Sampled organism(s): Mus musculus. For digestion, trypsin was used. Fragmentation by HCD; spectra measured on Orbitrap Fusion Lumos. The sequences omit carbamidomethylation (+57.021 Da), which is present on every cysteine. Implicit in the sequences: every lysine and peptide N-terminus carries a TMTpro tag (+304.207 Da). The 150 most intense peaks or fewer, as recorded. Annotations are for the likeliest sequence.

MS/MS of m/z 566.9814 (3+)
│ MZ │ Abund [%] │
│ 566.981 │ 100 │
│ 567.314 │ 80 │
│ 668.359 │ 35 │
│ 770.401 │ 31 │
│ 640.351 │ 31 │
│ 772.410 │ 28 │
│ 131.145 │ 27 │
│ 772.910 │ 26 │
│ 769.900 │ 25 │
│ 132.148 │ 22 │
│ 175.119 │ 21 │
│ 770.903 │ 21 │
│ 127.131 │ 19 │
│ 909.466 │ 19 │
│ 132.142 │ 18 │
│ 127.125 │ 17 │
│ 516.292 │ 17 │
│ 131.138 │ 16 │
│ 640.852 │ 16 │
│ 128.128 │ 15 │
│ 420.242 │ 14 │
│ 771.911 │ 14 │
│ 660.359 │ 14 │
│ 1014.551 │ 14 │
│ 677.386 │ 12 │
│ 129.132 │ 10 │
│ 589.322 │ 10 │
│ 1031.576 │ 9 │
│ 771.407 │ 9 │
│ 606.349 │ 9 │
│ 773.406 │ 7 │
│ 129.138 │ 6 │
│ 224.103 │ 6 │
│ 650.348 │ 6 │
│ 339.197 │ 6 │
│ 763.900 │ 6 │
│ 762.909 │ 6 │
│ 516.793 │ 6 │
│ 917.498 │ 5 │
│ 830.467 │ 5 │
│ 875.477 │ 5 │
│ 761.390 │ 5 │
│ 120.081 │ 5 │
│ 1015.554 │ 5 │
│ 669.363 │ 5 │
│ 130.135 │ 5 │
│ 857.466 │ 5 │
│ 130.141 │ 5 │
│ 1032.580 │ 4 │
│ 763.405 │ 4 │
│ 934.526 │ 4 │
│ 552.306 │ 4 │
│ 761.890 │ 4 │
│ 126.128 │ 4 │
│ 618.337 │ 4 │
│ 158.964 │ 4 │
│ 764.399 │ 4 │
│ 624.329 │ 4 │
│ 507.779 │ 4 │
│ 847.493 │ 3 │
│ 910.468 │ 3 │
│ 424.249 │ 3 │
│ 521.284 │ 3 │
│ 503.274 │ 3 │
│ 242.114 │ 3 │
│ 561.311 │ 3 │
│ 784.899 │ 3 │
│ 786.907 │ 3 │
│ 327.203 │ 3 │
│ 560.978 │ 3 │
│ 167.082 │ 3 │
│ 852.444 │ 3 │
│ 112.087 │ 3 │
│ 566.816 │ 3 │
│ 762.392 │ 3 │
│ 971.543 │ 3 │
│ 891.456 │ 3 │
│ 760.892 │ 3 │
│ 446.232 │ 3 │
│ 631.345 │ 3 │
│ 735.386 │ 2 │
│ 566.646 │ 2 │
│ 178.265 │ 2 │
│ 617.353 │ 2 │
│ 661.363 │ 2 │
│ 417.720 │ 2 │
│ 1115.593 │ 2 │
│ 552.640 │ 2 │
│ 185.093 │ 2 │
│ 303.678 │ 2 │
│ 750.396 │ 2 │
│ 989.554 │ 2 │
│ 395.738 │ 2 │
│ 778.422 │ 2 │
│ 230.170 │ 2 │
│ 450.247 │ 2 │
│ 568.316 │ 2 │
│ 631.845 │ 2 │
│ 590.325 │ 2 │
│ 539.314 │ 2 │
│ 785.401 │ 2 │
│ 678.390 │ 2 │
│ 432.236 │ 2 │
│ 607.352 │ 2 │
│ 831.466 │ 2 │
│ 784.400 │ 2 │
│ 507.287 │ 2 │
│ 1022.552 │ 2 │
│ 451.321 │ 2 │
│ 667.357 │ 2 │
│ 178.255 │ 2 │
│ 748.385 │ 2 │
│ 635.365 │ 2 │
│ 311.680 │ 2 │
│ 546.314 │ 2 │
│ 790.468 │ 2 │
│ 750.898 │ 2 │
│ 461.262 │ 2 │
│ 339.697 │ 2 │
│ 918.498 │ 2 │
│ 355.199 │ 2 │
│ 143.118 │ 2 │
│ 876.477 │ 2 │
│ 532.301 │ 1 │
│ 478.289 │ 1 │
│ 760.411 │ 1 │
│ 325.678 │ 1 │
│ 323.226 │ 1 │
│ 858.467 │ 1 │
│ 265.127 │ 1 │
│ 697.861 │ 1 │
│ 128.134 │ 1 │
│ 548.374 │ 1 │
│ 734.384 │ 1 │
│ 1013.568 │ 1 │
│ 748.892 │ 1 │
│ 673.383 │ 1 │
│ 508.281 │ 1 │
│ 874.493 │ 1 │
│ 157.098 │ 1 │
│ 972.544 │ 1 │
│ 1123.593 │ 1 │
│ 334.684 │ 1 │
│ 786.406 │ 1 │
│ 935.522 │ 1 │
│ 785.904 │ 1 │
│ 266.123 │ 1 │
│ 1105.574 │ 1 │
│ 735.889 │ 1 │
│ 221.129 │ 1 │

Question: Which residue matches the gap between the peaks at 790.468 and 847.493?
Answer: The separation is 57.025, consistent with glycine (G) at residue mass 57.021.

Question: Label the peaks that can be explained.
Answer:
y1	175.12
y3	478.29
y5	606.35
y5^2	303.68
y6	677.39
y6^2	339.20
y7	790.47
y7^2	395.74
y8	847.49
y8^2	424.25
y9	934.53
y10	1031.58
y10^2	516.29
y12^2	640.35
b1	420.24
b3	668.36
b5	852.44
b6	909.47
b7	1022.55
b12^2	762.91
y3-NH3	461.26
y4-NH3	532.30
y5-NH3	589.32
y6-NH3	660.36
y8-NH3	830.47
y9-NH3	917.50
y10-H2O	1013.57
y10-NH3	1014.55
y10-H2O^2	507.29
y10-NH3^2	507.78
y11-NH3	1115.59
y12-H2O^2	631.35
b3-H2O	650.35
b6-H2O	891.46
a2	539.31
precursor-H2O^3	560.98
precursor^3	566.98
int(PS-CO)	157.10
int(PS-H2O)	167.08
int(PS)	185.09
int(PSG-H2O)	224.10
int(PSG)	242.11
int(PSGI)	355.20
int(GAFR)	432.24
imm R-NH3	112.09
imm F	120.08
reporter	126.13
reporter	127.13
reporter	127.13
reporter	128.13
reporter	128.13
reporter	129.13
reporter	129.14
reporter	130.14
reporter	130.14
reporter	131.14
reporter	131.15
reporter	132.14
reporter	132.15
y6^2 iso1	339.70
y10-NH3^2 iso1	508.28
y10^2 iso1	516.79
precursor-H2O^3 iso1	561.31
precursor^3 iso1	567.31
y5-NH3 iso1	590.33
y5 iso1	607.35
y12-H2O^2 iso1	631.85
y12^2 iso1	640.85
y6-NH3 iso1	661.36
b3 iso1	669.36
y6 iso1	678.39
b12^2 iso1	763.41
y8-NH3 iso1	831.47
b6 iso1	910.47
y9-NH3 iso1	918.50
y9 iso1	935.52
y10-NH3 iso1	1015.55
y10 iso1	1032.58

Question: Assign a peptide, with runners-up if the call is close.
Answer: {"DFTPSGIAGAFRR": "confident"}